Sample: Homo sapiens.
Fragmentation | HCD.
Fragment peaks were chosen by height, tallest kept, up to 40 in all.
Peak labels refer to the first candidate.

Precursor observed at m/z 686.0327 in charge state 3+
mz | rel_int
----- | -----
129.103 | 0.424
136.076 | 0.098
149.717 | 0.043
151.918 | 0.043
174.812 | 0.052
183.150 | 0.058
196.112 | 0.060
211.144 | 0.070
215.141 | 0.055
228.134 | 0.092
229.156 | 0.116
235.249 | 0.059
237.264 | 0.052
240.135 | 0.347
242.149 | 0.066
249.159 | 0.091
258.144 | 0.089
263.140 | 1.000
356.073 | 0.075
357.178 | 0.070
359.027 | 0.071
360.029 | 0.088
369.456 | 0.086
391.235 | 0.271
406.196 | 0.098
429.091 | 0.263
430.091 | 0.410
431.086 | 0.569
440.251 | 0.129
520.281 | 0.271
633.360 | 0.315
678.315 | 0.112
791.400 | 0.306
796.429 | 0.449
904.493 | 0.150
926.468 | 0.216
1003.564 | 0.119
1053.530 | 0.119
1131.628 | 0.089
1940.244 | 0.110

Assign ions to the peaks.
263.140 (y2 +PF), 391.235 (y3 +K), 520.281 (y4 +E), 633.360 (y5 +I), 796.429 (y6 +Y), 1053.530 (y8 +QE), 211.144 (b2 +LP), 678.315 (b6), 791.400 (b7 +L), 904.493 (b8 +I), 1003.564 (b9 +V), 1131.628 (b10 +Q), 183.150 (a2), 228.134 (int. VQ), 240.135 (int. EK-H2O), 258.144 (int. EK), 357.178 (int. VQE), 406.196 (int. EYI), 136.076 (immonium Y)

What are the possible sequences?
LPSQDHLIVQEYIEKPF, high